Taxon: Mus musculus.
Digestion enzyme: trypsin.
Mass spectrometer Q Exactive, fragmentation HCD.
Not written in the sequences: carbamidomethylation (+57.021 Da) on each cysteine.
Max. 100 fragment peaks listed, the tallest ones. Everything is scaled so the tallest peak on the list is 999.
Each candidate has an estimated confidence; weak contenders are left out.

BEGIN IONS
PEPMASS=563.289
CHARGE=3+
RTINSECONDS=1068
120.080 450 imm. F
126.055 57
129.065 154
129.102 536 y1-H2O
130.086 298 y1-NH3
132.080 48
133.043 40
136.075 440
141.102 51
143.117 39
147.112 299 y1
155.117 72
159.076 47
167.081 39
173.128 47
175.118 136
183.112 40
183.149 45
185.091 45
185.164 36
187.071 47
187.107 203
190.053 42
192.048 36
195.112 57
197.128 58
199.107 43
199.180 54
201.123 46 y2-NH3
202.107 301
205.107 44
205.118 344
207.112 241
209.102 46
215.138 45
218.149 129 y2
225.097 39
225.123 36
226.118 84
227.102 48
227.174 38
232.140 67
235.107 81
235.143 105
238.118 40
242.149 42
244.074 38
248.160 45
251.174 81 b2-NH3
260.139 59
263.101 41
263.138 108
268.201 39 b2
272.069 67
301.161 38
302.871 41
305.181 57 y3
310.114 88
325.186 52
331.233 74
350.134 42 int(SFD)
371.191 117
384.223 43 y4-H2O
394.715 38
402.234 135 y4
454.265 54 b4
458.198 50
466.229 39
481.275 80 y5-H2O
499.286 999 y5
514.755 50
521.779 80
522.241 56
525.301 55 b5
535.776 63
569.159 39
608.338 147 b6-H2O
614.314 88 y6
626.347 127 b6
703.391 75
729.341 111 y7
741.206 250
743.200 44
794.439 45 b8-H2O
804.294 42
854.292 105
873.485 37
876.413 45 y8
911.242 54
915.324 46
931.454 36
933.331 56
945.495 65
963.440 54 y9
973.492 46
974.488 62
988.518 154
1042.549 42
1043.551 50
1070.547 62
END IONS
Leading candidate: [Delta:H(2)C(2)]-LKGEATVSFDDPPSAK
Estimated confidence: probable
Modified residues: an acetaldehyde adduct on the N-terminus; Monoisotopic mass: 1686.8465 Da; Bonds covered: 13 of 15; Residues the ladder does not order: L1-K2, G3-E4